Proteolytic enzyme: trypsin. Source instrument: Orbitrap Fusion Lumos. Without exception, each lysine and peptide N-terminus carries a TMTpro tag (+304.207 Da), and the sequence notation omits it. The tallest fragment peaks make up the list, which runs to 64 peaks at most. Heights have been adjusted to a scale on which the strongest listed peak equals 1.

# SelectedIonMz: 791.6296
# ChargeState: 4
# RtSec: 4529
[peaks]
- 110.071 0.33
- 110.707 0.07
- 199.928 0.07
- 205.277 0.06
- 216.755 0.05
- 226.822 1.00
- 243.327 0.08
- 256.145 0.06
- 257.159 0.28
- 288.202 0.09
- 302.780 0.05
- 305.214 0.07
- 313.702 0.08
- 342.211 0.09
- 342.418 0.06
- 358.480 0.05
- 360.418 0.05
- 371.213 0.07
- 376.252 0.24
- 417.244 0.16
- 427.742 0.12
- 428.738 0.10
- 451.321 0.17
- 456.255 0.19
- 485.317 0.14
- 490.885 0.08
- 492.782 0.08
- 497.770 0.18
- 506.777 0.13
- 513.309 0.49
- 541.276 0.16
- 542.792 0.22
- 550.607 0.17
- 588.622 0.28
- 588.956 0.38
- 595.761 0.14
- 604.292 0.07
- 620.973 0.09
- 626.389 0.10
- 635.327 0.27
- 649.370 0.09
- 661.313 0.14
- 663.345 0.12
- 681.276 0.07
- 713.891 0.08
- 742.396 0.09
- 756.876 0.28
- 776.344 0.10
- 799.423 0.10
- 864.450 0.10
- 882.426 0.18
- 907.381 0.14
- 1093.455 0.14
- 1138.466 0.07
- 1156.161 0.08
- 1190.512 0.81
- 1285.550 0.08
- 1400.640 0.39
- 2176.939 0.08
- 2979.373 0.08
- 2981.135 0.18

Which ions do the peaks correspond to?
| m/z | ion |
|---|---|
| 1190.512 | y9 |
| 513.309 | b2 |
| 1400.640 | y11 |
| 588.956 | b15+++ iso1 |
| 110.071 | Imm-H |
| 588.622 | b15+++ |
| 756.876 | b13++ |
| 257.159 | b2++ |
| 635.327 | b11++ |
| 376.252 | b1 |
| 456.255 | b7++ |
| 882.426 | b15++ |
| 497.770 | b8-H2O++ |
| 550.607 | b14+++ |
| 417.244 | y3 |
| 485.317 | a2 |
| 595.761 | y9++ |
| 661.313 | y5 |
| 1093.455 | y8 |
| 907.381 | y7 |
| 506.777 | b8++ |
| 427.742 | b6++ |
| 776.344 | y6 |
| 626.389 | b3 |
| 620.973 | b16+++ |
| 288.202 | y2 |
| 342.211 | b4++ |
| 313.702 | b3++ |
| 305.214 | intact tag |

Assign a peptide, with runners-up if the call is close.
AHIGGNGTAGEWGHNPLPWMDEDELR
Conf.: 99%
Not ruled out: none

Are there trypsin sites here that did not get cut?
No, none.

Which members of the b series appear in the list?
b1, b2, b3, b4, b6, b7, b8, b11, b13, b14, b15 and b16.

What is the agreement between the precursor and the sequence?
Using the theoretical m/z of 791.6298, one obtains an error of -0.3 ppm.

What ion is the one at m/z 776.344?
What appears at m/z 776.344 is y6, namely the last 6 residues (DEDELR), charge 1+.